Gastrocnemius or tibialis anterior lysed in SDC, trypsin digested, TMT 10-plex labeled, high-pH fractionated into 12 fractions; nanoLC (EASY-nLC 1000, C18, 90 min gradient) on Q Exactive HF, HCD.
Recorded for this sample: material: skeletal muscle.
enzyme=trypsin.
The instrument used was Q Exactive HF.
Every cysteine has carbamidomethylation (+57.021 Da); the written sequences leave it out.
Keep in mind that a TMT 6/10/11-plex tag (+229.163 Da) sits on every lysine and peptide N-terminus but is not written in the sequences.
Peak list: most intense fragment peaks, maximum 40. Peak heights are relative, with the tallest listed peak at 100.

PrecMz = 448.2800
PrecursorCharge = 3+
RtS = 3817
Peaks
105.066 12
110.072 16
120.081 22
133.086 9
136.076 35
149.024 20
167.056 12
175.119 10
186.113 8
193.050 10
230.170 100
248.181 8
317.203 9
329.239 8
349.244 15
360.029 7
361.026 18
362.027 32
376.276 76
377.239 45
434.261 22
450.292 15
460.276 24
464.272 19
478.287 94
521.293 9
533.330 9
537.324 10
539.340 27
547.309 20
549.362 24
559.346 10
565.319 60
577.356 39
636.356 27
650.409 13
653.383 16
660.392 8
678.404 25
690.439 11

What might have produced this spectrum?
FTVLNYK (probable, 90%)

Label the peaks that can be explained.
120.081 immonium F, 136.076 immonium Y, 230.170 whole tag, 349.244 a(1), 376.276 y(1), 377.239 b(1), 450.292 a(2), 460.276 b(2)-H2O, 478.287 b(2), 539.340 y(2), 549.362 a(3), 559.346 b(3)-H2O, 577.356 b(3), 636.356 y(3)-NH3, 653.383 y(3), 690.439 b(4)

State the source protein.
Prostaglandin reductase 2 (Ptgr2, Q8VDQ1), residues 287 to 293.

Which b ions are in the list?
b1, b2, b3 and b4.

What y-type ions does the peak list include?
y1, y2 and y3.

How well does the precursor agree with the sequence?
Theory gives m/z 448.2760; the error is then +8.9 ppm.